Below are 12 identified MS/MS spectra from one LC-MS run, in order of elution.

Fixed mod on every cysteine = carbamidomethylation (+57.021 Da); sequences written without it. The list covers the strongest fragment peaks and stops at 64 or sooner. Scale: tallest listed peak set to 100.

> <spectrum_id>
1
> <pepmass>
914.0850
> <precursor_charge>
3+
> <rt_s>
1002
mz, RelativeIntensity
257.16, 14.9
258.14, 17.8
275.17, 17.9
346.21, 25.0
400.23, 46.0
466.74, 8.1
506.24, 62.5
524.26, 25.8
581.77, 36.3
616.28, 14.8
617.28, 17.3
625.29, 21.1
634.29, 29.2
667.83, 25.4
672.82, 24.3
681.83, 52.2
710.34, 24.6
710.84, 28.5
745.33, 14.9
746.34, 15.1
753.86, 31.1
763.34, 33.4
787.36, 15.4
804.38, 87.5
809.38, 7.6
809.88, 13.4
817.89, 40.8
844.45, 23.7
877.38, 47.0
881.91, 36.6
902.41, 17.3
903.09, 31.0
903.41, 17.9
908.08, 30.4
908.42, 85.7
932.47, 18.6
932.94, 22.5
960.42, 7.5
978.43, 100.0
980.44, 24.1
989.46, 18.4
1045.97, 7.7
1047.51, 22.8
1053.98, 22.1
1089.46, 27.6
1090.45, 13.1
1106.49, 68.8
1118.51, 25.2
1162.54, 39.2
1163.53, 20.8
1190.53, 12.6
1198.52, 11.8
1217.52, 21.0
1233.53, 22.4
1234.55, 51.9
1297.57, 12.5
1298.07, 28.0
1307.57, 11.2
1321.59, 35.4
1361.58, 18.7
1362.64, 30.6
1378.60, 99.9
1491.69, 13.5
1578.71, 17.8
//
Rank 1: RKDTTSDKDDSLGSQQTNEQCAQK
How sure: 99%
Modified residues: only the fixed ones | Precursor mass error: -1.2 ppm | Cleavages seen: 18 of 23 | Stretches of unproven order: R1-D3, T4-D7
Ions assigned: y2 (275.17), y3 (346.21), y4 (506.24), y5 (634.29), y6 (763.34), y7 (877.38), y8 (978.43), y9 (1106.49), y10 (1234.55), y11 (1321.59), y12 (1378.60), y13 (1491.69), y14 (1578.71), b3 (400.23), b7 (804.38), b8(2+) (466.74), b9 (1047.51), b9(2+) (524.26), b10 (1162.54), b10(2+) (581.77), b11(2+) (625.29), b12 (1362.64), b12(2+) (681.83), b13(2+) (710.34), b14(2+) (753.86), b15(2+) (817.89), b16(2+) (881.91), b18(2+) (989.46), b19(2+) (1053.98), b22(2+) (1233.53), b23(2+) (1297.57), y2-18 (257.16), y2-17 (258.14), y5-17 (617.28), y6-18 (745.33), y8-18 (960.42), y9-17 (1089.46), y10-17 (1217.52), y12-17 (1361.58), b7-17 (787.36), b11-18(2+) (616.28), b12-18(2+) (672.82), b15-17(2+) (809.38), b18-18(2+) (980.44), parent-18(3+) (908.08), parent-17(3+) (908.42), b13(2+) isotope (710.84), b15-17(2+) isotope (809.88), b23(2+) isotope (1298.07)

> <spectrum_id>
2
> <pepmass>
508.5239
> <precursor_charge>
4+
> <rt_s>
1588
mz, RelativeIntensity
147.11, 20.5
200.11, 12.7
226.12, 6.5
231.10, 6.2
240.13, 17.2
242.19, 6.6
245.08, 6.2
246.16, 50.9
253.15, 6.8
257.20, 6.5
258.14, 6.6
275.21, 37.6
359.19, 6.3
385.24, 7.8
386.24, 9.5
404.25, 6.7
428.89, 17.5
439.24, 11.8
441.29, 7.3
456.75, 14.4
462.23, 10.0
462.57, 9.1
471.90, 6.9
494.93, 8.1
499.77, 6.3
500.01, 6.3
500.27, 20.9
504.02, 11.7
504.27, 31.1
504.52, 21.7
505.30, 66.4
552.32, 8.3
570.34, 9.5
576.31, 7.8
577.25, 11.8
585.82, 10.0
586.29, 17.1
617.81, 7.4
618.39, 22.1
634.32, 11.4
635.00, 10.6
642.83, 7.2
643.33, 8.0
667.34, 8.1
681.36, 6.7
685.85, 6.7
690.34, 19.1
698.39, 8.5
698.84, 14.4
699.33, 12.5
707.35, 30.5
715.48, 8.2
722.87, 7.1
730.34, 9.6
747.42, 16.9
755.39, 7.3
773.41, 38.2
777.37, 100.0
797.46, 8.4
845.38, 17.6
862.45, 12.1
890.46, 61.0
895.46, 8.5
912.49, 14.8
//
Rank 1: [+43.0058]-RKIEQVDKEDEITEKK
How sure: 99%
Modified residues: carbamylation on the N-terminus | Precursor mass error: +1.0 ppm | Cleavages seen: 13 of 15 | Stretches of unproven order: K2-I3, K8-E9
Ions assigned: y1 (147.11), y2 (275.21), y3 (404.25), y4 (505.30), y4(2+) (253.15), y5 (618.39), y6 (747.42), y7 (862.45), y10(2+) (617.81), y11(2+) (667.34), b1 (200.11), b3 (441.29), b4 (570.34), b5 (698.39), b6 (797.46), b7 (912.49), b7(2+) (456.75), b10(2+) (642.83), b10(3+) (428.89), b11(2+) (707.35), b11(3+) (471.90), b14(3+) (586.29), y2-18 (257.20), y3-18 (386.24), y12-17(2+) (722.87), b4-18 (552.32), b5-17 (681.36), b7-17 (895.46), b9-18(2+) (576.31), b10-17(2+) (634.32), b11-17(2+) (698.84), b12-17(2+) (755.39), parent-18(4+) (504.02), parent-17(4+) (504.27), int TE (231.10), int KE-18 (240.13), int KI (242.19), int ED (245.08), int KE (258.14), int TEK (359.19), parent-17(4+) isotope (504.52), b10(2+) isotope (643.33)

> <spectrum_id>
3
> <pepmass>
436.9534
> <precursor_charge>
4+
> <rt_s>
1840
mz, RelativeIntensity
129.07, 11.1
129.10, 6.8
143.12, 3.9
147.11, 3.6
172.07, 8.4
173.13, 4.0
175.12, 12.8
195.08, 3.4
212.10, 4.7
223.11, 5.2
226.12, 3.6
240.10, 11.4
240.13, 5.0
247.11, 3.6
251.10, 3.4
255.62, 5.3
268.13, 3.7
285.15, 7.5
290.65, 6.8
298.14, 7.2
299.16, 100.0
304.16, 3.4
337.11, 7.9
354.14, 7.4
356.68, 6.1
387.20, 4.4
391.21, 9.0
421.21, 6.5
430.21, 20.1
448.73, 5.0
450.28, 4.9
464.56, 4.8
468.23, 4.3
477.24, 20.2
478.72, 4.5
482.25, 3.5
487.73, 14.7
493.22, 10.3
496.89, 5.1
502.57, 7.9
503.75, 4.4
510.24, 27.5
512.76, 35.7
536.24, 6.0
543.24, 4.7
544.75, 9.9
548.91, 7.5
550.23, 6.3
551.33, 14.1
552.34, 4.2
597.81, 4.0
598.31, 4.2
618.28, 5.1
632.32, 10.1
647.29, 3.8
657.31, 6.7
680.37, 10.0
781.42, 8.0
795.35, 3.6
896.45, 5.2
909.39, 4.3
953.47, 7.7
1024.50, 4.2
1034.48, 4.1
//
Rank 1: [-17.0265]-QQNRFNDFDHRER
How sure: 99%
Modified residues: cyclisation to pyroglutamate on the N-terminus | Precursor mass error: +1.1 ppm | Cleavages seen: 10 of 12 | Stretches of unproven order: Q1-Q2, H10-R11
Ions assigned: y1 (175.12), y2 (304.16), y4(2+) (299.16), y5(2+) (356.68), y6(2+) (430.21), y7(2+) (487.73), y8(2+) (544.75), y9(2+) (618.28), y10(3+) (464.56), y11(3+) (502.57), b2 (240.10), b3 (354.14), b4 (510.24), b4(2+) (255.62), b5 (657.31), y4-17(2+) (290.65), y6-18(2+) (421.21), y7-18(2+) (478.72), y8-17(2+) (536.24), b3-17 (337.11), b4-17 (493.22), b4-17(2+) (247.11), a2 (212.10), a4 (482.25)

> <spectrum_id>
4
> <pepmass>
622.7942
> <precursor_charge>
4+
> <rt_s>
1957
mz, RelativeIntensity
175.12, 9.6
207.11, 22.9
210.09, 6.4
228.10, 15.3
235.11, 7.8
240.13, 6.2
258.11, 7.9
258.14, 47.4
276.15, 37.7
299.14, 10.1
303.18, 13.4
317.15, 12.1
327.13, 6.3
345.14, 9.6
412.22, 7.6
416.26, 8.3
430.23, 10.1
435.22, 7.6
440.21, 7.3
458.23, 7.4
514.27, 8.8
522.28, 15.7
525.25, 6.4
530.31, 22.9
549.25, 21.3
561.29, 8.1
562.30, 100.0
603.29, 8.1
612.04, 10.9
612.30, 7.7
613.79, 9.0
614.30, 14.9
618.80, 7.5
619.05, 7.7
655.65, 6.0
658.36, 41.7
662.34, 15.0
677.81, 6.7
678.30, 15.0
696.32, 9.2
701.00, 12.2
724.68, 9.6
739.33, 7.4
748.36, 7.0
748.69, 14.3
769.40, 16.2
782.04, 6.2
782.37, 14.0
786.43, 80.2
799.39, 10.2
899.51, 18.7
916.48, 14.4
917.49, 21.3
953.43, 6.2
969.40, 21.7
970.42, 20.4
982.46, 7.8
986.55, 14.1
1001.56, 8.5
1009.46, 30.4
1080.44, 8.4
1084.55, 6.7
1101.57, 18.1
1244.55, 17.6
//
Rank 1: [+43.0058]-TTAAHTQSFKQPSCTHISADEK
How sure: 90%
Modified residues: carbamylation on the N-terminus | Precursor mass error: +1.1 ppm | Cleavages seen: 10 of 21 | Stretches of unproven order: T6-Q11, P12-T15, S18-D20, E21-K22
Ions assigned: y2 (276.15), y5 (549.25), y6 (662.34), y7 (799.39), y11 (1244.55), y17(2+) (982.46), y18(3+) (701.00), y19(3+) (724.68), y20(3+) (748.36), y21(3+) (782.04), b3 (317.15), b5 (525.25), y2-18 (258.14), y7-17 (782.37), y12-18(2+) (677.81), y12-17(2+) (678.30), b2-18 (228.10), b3-18 (299.14), b11-18(2+) (613.79), b11-17(2+) (614.30), int PSCTHI (696.32), y20(3+) isotope (748.69)

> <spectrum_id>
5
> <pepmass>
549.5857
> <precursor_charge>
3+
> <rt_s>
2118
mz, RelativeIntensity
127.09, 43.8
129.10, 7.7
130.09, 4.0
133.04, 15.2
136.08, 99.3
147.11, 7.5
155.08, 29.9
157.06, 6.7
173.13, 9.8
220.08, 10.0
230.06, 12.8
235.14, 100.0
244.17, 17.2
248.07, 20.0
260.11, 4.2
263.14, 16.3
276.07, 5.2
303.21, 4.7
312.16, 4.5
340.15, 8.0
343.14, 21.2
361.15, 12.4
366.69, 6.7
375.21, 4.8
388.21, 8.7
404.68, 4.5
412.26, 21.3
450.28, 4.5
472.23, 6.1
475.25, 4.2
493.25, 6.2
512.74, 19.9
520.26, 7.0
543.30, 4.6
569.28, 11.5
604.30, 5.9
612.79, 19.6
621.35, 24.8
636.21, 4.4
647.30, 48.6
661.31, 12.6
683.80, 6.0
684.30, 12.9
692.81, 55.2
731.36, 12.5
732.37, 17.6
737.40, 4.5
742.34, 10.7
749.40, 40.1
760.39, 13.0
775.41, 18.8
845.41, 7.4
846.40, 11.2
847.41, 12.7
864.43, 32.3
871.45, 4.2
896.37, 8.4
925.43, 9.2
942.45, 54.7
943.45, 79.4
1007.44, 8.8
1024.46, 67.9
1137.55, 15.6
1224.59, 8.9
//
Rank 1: YVCSICDQGNFRK
How sure: 99%
Modified residues: only the fixed ones | Precursor mass error: +0.7 ppm | Cleavages seen: 11 of 12 | Stretches of unproven order: G9-N10
Ions assigned: y1 (147.11), y2 (303.21), y3 (450.28), y5 (621.35), y6 (749.40), y6(2+) (375.21), y7 (864.43), y8 (1024.46), y8(2+) (512.74), y9 (1137.55), y9(2+) (569.28), y10(2+) (612.79), y11(2+) (692.81), y12(2+) (742.34), b2 (263.14), y1-18 (129.10), y1-17 (130.09), y6-17 (732.37), y6-17(2+) (366.69), y7-17 (847.41), y8-17 (1007.44), y11-18(2+) (683.80), y11-17(2+) (684.30), a2 (235.14), int CS-28 (220.08), int CS-18 (230.06), int CS (248.07), int VC (260.11), int CD (276.07), int CSI-18 (343.14), int CSI (361.15), imm(C(cam)) (133.04), imm(Y) (136.08)

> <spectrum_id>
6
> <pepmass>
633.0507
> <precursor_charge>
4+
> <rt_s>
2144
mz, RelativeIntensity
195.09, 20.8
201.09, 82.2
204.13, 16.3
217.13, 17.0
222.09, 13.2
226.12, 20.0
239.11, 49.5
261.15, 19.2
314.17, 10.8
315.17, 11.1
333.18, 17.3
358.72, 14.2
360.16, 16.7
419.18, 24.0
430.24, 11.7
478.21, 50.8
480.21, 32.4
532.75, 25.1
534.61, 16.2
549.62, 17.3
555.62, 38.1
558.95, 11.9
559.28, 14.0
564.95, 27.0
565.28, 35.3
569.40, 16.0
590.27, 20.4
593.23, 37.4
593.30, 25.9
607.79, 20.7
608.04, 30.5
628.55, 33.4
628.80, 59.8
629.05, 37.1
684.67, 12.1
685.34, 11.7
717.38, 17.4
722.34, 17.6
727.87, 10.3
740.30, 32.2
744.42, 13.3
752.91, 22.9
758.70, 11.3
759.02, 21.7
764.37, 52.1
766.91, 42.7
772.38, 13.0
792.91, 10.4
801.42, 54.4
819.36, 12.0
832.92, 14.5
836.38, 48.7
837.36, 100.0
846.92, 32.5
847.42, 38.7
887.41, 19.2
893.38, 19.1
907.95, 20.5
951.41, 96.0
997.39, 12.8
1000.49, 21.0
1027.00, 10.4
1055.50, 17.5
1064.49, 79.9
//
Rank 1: THVRIHTGDRPYVCPFDGCNK
How sure: 90%
Modified residues: only the fixed ones | Precursor mass error: -2.5 ppm | Cleavages seen: 10 of 20 | Stretches of unproven order: V3-H6, T7-Y12, G18-C19, N20-K21
Ions assigned: y2 (261.15), y4 (478.21), y5 (593.23), y6 (740.30), y7 (837.36), y7(2+) (419.18), y8 (997.39), y15(2+) (893.38), y19(3+) (764.37), y20(4+) (607.79), b2 (239.11), b6 (744.42), b12(2+) (717.38), b13(2+) (766.91), b14(2+) (846.92), b14(3+) (564.95), b17(3+) (684.67), b9-17 (1000.49), parent-18(4+) (628.55), parent-17(4+) (628.80), int PFD (360.16), b14(3+) isotope (565.28), y20(4+) isotope (608.04), parent-17(4+) isotope (629.05), b14(2+) isotope (847.42)

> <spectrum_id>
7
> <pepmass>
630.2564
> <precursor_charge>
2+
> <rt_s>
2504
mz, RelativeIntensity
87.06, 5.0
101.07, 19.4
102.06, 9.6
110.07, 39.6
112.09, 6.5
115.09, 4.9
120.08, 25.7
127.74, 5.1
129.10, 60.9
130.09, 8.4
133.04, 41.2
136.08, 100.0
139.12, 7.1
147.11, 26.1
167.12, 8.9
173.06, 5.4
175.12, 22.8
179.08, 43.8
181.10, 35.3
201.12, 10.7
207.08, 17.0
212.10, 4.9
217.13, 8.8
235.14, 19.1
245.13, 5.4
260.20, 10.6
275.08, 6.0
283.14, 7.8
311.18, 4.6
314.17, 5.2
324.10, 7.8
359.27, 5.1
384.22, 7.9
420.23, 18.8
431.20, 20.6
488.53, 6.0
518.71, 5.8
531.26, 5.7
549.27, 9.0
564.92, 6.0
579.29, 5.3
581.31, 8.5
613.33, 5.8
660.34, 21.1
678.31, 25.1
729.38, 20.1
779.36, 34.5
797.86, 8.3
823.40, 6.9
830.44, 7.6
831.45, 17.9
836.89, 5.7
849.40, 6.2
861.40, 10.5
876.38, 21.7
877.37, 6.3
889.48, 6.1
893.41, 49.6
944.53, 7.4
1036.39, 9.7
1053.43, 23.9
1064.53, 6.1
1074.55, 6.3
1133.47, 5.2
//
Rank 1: [+43.0058]-YCNTEECLK
How sure: 99%
Modified residues: carbamylation on the N-terminus | Precursor mass error: +1.9 ppm | Cleavages seen: 8 of 8 | Stretches of unproven order: none
Ions assigned: y1 (147.11), y2 (260.20), y3 (420.23), y4 (549.27), y5 (678.31), y6 (779.36), y7 (893.41), y8 (1053.43), b1 (207.08), y1-18 (129.10), y1-17 (130.09), y4-18 (531.26), y7-17 (876.38), y8-17(2+) (518.71), a1 (179.08), imm(N) (87.06), imm(E) (102.06), imm(C(cam)) (133.04), imm(Y) (136.08)

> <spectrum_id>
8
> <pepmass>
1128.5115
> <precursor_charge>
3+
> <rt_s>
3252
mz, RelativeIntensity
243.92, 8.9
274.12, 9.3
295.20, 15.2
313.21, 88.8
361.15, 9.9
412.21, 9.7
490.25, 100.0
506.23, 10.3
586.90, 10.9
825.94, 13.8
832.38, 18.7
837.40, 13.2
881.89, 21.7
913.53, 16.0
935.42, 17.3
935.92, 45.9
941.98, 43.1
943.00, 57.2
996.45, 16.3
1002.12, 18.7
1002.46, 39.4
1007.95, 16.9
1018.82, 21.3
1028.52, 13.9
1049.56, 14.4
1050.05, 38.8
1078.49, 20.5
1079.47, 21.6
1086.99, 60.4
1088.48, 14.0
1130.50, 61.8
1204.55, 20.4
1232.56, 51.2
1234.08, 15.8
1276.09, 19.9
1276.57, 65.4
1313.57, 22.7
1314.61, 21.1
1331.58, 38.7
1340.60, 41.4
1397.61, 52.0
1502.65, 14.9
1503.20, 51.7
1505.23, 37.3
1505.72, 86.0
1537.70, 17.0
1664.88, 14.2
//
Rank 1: FGSSPLDQSGFSPSVQSHSHSFNQSSSSQWR isolated at M+1
How sure: 90%
Modified residues: none | Cleavages seen: 9 of 30 | Stretches of unproven order: F1-L6, D7-Q8, G10-F11, P13-H18, S19-H20, S21-F22, N23-Q24, S25-R31
Ions assigned: y7 (837.40), y9 (1079.47), y11 (1313.57), y13 (1537.70), y19(2+) (1086.99), y20(2+) (1130.50), y22(2+) (1232.56), y23(2+) (1276.09), y25(2+) (1397.61), b8 (832.38), y19-17(2+) (1078.49), y24-17(2+) (1331.58), b3-18 (274.12), b4-18 (361.15), b29-18(2+) (1502.65)

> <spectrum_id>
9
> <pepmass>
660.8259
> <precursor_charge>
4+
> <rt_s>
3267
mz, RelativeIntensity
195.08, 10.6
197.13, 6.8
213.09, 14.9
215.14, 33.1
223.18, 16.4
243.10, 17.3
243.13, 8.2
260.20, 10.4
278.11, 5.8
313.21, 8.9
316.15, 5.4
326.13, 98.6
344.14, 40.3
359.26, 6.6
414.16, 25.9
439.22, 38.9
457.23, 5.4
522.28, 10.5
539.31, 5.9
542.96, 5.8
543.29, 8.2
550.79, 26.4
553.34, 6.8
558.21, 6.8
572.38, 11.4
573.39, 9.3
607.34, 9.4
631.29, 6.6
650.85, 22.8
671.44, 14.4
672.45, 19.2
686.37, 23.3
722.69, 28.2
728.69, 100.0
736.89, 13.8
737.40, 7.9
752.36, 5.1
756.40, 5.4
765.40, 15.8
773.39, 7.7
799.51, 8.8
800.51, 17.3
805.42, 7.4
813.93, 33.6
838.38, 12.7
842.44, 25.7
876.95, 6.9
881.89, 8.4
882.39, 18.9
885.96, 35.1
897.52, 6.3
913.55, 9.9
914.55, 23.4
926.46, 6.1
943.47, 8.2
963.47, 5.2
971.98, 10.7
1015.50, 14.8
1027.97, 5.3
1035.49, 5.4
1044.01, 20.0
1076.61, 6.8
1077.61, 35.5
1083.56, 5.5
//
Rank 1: [+42.0106]-AETLPGSGDSGPGTASLGPGVAETGTRR
How sure: 99%
Modified residues: acetylation on the N-terminus | Precursor mass error: -1.6 ppm | Cleavages seen: 17 of 27 | Stretches of unproven order: A1-E2, P19-R28
Ions assigned: y10(2+) (522.28), y11(2+) (550.79), y12(2+) (607.34), y13(2+) (650.85), y14(2+) (686.37), y15(2+) (736.89), y16(2+) (765.40), y17(2+) (813.93), y17(3+) (542.96), y18(2+) (842.44), y19(2+) (885.96), y20(2+) (943.47), y21(2+) (971.98), y22(2+) (1015.50), y23(2+) (1044.01), y24(3+) (728.69), b2 (243.10), b3 (344.14), b4 (457.23), y7-17 (773.39), y11-17 (1083.56), y16-18(2+) (756.40), y17-17(2+) (805.42), y19-18(2+) (876.95), y21-17(2+) (963.47), y23-17(2+) (1035.49), b3-18 (326.13), b4-18 (439.22), a3 (316.15), int TL-18 (197.13), int TL (215.14), int PGSGD (414.16), y17(3+) isotope (543.29)

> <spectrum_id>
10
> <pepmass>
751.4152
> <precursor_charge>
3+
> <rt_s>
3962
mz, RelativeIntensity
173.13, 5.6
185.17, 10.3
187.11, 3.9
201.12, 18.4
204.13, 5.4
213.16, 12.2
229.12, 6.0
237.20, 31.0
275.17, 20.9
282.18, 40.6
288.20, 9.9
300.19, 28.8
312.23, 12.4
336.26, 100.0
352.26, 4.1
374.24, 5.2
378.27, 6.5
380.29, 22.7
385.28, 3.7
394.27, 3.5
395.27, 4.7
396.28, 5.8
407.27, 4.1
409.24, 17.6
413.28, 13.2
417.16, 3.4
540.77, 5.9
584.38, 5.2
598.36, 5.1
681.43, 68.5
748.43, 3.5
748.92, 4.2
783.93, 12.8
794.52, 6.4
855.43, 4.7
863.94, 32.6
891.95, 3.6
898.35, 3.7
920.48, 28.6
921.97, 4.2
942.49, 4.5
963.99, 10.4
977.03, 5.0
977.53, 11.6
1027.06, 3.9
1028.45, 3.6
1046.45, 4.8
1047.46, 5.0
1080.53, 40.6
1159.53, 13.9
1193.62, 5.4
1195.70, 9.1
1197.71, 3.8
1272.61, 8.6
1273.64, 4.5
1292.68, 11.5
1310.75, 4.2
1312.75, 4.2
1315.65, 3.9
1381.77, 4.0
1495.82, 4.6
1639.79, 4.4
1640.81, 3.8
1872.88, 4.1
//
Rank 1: LSVLLCANADGSEKLPPLVAGK
How sure: 99%
Modified residues: only the fixed ones | Precursor mass error: -0.4 ppm | Cleavages seen: 14 of 21 | Stretches of unproven order: L1-S2, A9-D10, G11-K14, P17-L18, G21-K22
Ions assigned: y2 (204.13), y3 (275.17), y4 (374.24), y6 (584.38), y7 (681.43), y8 (794.52), y12 (1195.70), y12(2+) (598.36), y14 (1381.77), y15 (1495.82), y16(2+) (783.93), y17(2+) (863.94), y18(2+) (920.48), y19(2+) (977.03), b2 (201.12), b3 (300.19), b4 (413.28), y2-17 (187.11), y17-17(2+) (855.43), b3-18 (282.18), b4-18 (395.27), a2 (173.13), a4 (385.28), int VL-28 (185.17), int VL (213.16), int PPLV (407.27), int CANA (417.16), y19(2+) isotope (977.53)

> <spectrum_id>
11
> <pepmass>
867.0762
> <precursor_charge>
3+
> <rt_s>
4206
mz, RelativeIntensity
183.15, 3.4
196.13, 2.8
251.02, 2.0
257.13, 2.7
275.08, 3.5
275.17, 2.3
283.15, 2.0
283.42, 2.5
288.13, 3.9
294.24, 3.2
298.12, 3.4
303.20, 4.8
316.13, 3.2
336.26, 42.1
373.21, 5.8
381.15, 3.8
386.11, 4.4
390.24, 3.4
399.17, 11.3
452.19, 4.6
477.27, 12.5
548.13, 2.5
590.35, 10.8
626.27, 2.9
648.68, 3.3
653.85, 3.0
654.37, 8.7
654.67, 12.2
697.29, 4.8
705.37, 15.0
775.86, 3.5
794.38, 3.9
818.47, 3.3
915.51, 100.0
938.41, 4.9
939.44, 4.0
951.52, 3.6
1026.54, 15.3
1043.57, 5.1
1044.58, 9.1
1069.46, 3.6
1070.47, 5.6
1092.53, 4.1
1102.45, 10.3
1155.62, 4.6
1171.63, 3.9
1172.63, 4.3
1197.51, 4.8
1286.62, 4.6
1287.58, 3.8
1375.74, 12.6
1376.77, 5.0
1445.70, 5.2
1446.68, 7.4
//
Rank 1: EWTASSAFSSVCNQQPLDLSSGVK isolated at M+1
How sure: 90%
Modified residues: only the fixed ones | Cleavages seen: 11 of 23 | Stretches of unproven order: E1-W2, T3-V11, C12-N13, G22-K24
Ions assigned: y3 (303.20), y4 (390.24), y5 (477.27), y6 (590.35), y7 (705.37), y8 (818.47), y9 (915.51), y10 (1043.57), y11 (1171.63), y13 (1445.70), b2 (316.13), y4-17 (373.21), y10-17 (1026.54), b2-18 (298.12), b3-18 (399.17), a2 (288.13), int QQ (257.13), int CN (275.08), y10 isotope (1044.58), y11 isotope (1172.63)

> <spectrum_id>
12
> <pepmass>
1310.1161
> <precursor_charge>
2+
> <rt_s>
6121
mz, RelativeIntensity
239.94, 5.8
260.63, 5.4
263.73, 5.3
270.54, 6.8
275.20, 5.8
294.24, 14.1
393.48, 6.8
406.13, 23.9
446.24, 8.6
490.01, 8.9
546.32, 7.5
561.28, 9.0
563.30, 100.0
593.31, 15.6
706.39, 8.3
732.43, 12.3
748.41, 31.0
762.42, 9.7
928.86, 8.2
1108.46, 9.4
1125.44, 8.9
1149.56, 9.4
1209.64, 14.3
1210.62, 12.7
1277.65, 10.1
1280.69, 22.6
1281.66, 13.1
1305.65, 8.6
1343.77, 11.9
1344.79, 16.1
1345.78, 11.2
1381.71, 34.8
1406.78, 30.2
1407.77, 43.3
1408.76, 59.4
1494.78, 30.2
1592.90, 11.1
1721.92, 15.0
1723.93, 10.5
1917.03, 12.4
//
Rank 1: M[+15.9949]EEYDDVNLLTADFQLLFNNAK
How sure: 90%
Modified residues: oxidation on M1 | Precursor mass error: -1.3 ppm | Cleavages seen: 9 of 21 | Stretches of unproven order: M1-E3, Y4-V7, N8-L9, D13-L16, N19-K22
Ions assigned: y4 (446.24), y5 (593.31), y6 (706.39), y10 (1209.64), y11 (1280.69), y12 (1381.71), y13 (1494.78), y15 (1721.92), b3 (406.13), b9 (1125.44)

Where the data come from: Organism: Homo sapiens. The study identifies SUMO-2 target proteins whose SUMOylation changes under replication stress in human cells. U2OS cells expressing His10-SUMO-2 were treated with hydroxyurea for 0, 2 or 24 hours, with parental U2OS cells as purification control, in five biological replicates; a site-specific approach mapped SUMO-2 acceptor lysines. Sample conditions: strain: U2OS; treatment: untreated; time: 0 h; extract: His10-SUMO-2 conjugate purification (denaturing). For digestion, trypsin was used. The technique used to fragment the peptides was HCD.